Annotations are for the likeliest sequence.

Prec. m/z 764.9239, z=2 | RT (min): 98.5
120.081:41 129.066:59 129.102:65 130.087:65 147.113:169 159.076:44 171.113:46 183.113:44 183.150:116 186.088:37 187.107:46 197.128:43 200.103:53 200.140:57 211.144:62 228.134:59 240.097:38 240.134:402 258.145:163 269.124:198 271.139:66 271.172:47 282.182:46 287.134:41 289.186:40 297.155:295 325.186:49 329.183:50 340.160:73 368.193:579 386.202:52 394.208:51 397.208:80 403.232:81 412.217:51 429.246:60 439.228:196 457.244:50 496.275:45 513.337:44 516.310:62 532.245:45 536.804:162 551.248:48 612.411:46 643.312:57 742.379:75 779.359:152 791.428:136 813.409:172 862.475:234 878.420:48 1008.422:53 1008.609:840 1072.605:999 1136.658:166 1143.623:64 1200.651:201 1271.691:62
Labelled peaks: int(AG) = 129.066, y1-H2O = 129.102, y1-NH3 = 130.087, y1 = 147.113, b2 = 159.076, int(VA) = 171.113, int(PL-CO) = 183.150, int(SV) = 187.107, int(AGA) = 200.103, int(PL) = 211.144, int(VAG) = 228.134, b3-H2O = 240.134, b3 = 258.145, int(APL) = 282.182, int(AGAP) = 297.155, b4 = 329.183, b5-H2O = 368.193, b5 = 386.202, int(PLAD) = 397.208, a6 = 429.246, b6-H2O = 439.228, b6 = 457.244, int(PLADV) = 496.275, y5-CH4SO = 513.337, y10 2+ = 536.804, y6-CH4SO = 612.411, int(PLADVM[Oxidation]) = 643.312, y7 = 791.428, y8 = 862.475, y10-CH4SO = 1008.609, y10 = 1072.605, y12-CH4SO = 1136.658, y11 = 1143.623, y12 = 1200.651, y13 = 1271.691
Candidates:
1) ASVAGAPLADVM[Oxidation]VAIK	99%
Modifications: oxidation on M12
Cleavages seen: 8 of 15
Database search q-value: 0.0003
Observed mass: 1527.833 Da
Order not shown by the fragments: A1-S2, P7-L8, D10-I15

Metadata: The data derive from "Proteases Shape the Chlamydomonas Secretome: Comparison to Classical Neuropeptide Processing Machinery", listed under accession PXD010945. Source species: Chlamydomonas reinhardtii. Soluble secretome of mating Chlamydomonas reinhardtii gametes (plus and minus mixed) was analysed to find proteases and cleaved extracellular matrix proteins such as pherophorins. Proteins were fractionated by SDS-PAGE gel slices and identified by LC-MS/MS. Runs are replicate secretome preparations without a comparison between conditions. Sample conditions: material: soluble secretome of mating gametes; extract: SDS-PAGE gel slice, tryptic digest. Digest: trypsin. Instrument for these spectra: Orbitrap Fusion.